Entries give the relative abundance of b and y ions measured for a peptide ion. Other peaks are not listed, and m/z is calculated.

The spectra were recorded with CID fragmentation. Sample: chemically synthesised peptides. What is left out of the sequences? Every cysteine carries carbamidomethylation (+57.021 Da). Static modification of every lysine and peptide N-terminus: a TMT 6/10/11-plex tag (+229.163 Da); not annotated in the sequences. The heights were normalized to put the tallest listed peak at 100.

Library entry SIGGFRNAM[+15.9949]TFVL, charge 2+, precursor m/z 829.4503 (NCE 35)
317.20 4 b1
424.25 1 b6^2+
430.29 4 b2
481.27 3 b7^2+
487.31 2 b3
516.79 2 b8^2+
544.33 2 b4
586.30 2 y10^2+
590.31 4 b9^2+
614.81 2 y11^2+
640.83 11 b10^2+
691.40 3 b5
697.36 2 y6
714.37 45 b11^2+
763.90 100 b12^2+
811.40 2 y7
847.50 2 b6
961.54 2 b7
1032.58 2 b8
1171.59 1 y10
1179.61 2 b9
1228.61 6 y11
1280.66 1 b10
1341.70 3 y12
1427.73 2 b11

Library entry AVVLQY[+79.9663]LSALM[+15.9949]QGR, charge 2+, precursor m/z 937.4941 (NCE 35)
301.21 33 b1
360.20 10 y3
400.28 81 b2
499.34 100 b3
507.23 16 y4
612.43 56 b4
620.32 20 y5
631.78 1 y10^2+
691.36 20 y6
737.86 2 y12^2+
740.49 43 b5
778.39 28 y7
787.39 2 y13^2+
891.47 24 y8
983.52 29 b6
1096.60 43 b7
1134.50 29 y9
1183.63 19 b8
1254.67 23 b9
1262.56 5 y10
1367.75 46 b10
1375.64 62 y11
1474.71 41 y12
1514.79 8 b11
1573.78 16 y13
1642.85 4 b12
1699.87 5 b13

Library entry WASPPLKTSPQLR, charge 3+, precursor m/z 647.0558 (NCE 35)
288.20 2 y2
416.25 25 b1
487.29 23 b2
513.31 11 y4
529.83 12 y7^2+
574.32 45 b3
586.37 2 y8^2+
600.35 9 y5
619.89 42 b7^2+
634.90 6 y9^2+
670.41 17 b8^2+
671.37 7 b4
683.42 100 y10^2+
701.39 18 y6
713.93 47 b9^2+
726.94 55 y11^2+
762.46 73 y12^2+
826.48 46 b11^2+
881.51 4 b6
883.02 26 b12^2+
1058.65 2 y7
1268.79 2 y9
1365.84 2 y10

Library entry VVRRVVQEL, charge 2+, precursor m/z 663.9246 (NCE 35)
329.24 3 b1
370.76 5 b4^2+
389.20 2 y3
420.29 2 b5^2+
428.31 2 b2
469.83 5 b6^2+
533.86 20 b7^2+
584.41 27 b3
587.34 2 y5
598.38 100 b8^2+
740.51 2 b4
743.44 5 y6
998.61 1 y8

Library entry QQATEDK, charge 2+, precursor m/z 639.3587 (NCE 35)
358.23 22 b1
376.28 89 y1
486.29 25 b2
491.30 18 y2
557.32 18 b3
620.35 14 y3
658.37 6 b4
721.39 18 y4
787.41 18 b5
792.43 23 y5
902.44 100 b6
920.49 29 y6

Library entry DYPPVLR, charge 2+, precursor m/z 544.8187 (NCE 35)
175.12 19 y1
288.20 2 y2
345.20 71 b1
387.27 1 y3
484.32 5 y4
508.26 57 b2
581.38 43 y5
605.31 10 b3
702.37 2 b4
744.44 100 y6
801.43 65 b5
914.52 38 b6

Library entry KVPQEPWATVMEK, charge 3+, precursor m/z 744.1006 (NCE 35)
294.22 5 b1^2+
343.75 10 b2^2+
376.28 23 y1
392.28 1 b3^2+
456.31 20 b4^2+
505.32 26 y2
520.83 100 b5^2+
569.36 37 b6^2+
587.43 19 b1
595.83 14 y8^2+
636.36 78 y3
660.35 3 y9^2+
662.39 62 b7^2+
686.50 31 b2
697.91 86 b8^2+
724.38 3 y10^2+
735.43 33 y4
748.44 17 b9^2+
772.90 7 y11^2+
783.55 5 b3
797.97 29 b10^2+
822.44 3 y12^2+
836.47 52 y5
863.49 19 b11^2+
907.51 30 y6
911.61 9 b4
928.01 19 b12^2+
1040.65 44 b5
1093.59 5 y7
1190.64 30 y8
1319.69 3 y9
1323.78 2 b7
1394.82 2 b8
1544.80 2 y11

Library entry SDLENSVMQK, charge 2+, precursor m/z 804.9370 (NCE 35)
376.28 60 y1
432.23 100 b2
504.33 40 y2
545.31 20 b3
635.37 60 y3
674.36 60 b4
734.44 20 y4
788.40 40 b5
821.48 40 y5
875.43 40 b6
935.52 60 y6
974.50 40 b7
1064.56 20 y7
1105.54 20 b8
1177.64 80 y8
1233.60 40 b9

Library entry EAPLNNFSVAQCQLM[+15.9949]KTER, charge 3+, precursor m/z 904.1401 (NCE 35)
359.21 25 b1
430.25 50 b2
755.39 25 y10^2+
848.44 25 y12^2+
868.47 75 b6
1141.09 100 y17^2+
1176.60 50 y18^2+
1268.65 25 b18^2+

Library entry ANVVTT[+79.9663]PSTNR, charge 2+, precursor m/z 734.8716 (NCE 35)
289.16 1 y2
301.21 2 b1
390.21 3 y3
415.25 2 b2
477.24 1 y4
514.32 5 b3
574.29 100 y5
584.77 1 y10^2+
613.39 10 b4
714.43 9 b5
755.31 1 y6
856.36 2 y7
895.45 1 b6
955.42 2 y8
1054.49 1 y9
1294.62 2 b10

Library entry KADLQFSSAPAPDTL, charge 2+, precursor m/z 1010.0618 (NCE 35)
445.23 32 y4
516.27 3 y5
587.43 5 b1
613.32 45 y6
624.87 8 b7^2+
658.47 3 b2
668.39 17 b8^2+
684.36 10 y7
703.91 52 b9^2+
752.43 13 b10^2+
771.39 2 y8
773.49 35 b3
787.95 93 b11^2+
836.48 2 b12^2+
858.42 2 y9
886.58 7 b4
893.99 61 b13^2+
944.51 13 b14^2+
1014.63 8 b5
1133.55 3 y11
1161.70 15 b6
1246.63 4 y12
1248.74 14 b7
1335.77 17 b8
1406.80 100 b9
1574.89 30 b11

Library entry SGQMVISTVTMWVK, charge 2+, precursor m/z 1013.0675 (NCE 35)
317.20 3 b1
374.22 4 b2
376.28 45 y1
475.34 30 y2
502.28 36 b3
590.83 2 y8^2+
633.32 60 b4
661.42 46 y3
732.39 100 b5
792.46 24 y4
845.48 78 b6
893.51 59 y5
932.51 31 b7
992.58 29 y6
1033.55 14 b8
1093.63 24 y7
1132.62 24 b9
1180.66 85 y8
1233.67 26 b10
1293.74 63 y9
1364.71 15 b11
1392.81 24 y10
1523.85 14 y11
1550.79 18 b12
1649.86 20 b13
1651.91 4 y12
1708.93 5 y13

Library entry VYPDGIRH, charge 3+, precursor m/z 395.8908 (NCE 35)
156.08 21 y1
156.59 2 y2^2+
213.13 17 y3^2+
241.65 100 y4^2+
299.16 2 y5^2+
312.18 25 y2
329.24 14 b1
347.69 38 y6^2+
425.26 9 y3
429.22 3 y7^2+
482.28 48 y4
492.30 94 b2
515.80 47 b7^2+
597.31 26 y5
694.36 4 y6
704.38 42 b4
761.40 6 b5

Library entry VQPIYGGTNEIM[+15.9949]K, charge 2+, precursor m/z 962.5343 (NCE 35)
329.24 29 b1
376.28 29 y1
457.30 86 b2
636.40 14 y3
667.43 29 b4
765.44 14 y4
830.50 29 b5
887.52 43 b6
944.54 100 b7
1037.55 14 y7
1094.57 43 y8
1257.63 29 y9
1288.67 14 b10
1401.76 14 b11
1467.77 86 y11
1595.83 14 y12